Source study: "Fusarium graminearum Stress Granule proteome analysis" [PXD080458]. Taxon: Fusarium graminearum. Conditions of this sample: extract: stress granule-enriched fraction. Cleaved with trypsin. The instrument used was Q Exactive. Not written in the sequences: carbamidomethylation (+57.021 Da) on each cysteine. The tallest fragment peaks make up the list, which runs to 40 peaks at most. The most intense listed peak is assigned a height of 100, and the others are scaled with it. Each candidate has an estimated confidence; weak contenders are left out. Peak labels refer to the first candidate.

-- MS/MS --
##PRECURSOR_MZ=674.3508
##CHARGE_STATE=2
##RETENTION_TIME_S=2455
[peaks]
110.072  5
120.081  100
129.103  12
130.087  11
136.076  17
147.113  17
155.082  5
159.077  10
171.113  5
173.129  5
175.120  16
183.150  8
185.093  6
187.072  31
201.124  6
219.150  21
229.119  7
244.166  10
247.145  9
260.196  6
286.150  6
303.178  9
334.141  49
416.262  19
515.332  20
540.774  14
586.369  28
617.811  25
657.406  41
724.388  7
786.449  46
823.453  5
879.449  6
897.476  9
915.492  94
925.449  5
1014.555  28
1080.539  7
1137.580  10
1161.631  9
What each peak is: 175.120 = y1 +R, 303.178 = y2 +Q, 416.262 = y3 +L, 515.332 = y4 +V, 586.369 = y5 +A, 657.406 = y6 +A, 786.449 = y7 +E, 915.492 = y8 +E, 1014.555 = y9 +V, 1161.631 = y10 +F, 187.072 = b2 +GE, 334.141 = b3 +F, 286.150 = y2-NH3, 897.476 = y8-H2O, 159.077 = a2, 171.113 = int AV, 201.124 = int VE-CO, 219.150 = int FV-CO, 229.119 = int VE, 247.145 = int FV, 120.081 = Imm-F
Best candidate: GEFVEEAAVLQR (0.99)
Mods: none | Elemental formula: C59H94N16O20 | Calculated monoisotopic mass: 1346.6830 Da | Precursor neutral mass: 1346.687 Da | Stretches of unproven order: G1-E2
Probably co-isolated: LPGPCVTAEYIK, charge 2, m/z 674.35; its peaks: 147.113 = y1, 260.196 = y2, 724.388 = y6, 823.453 = y7, 925.449 = b9, 1080.539 = y9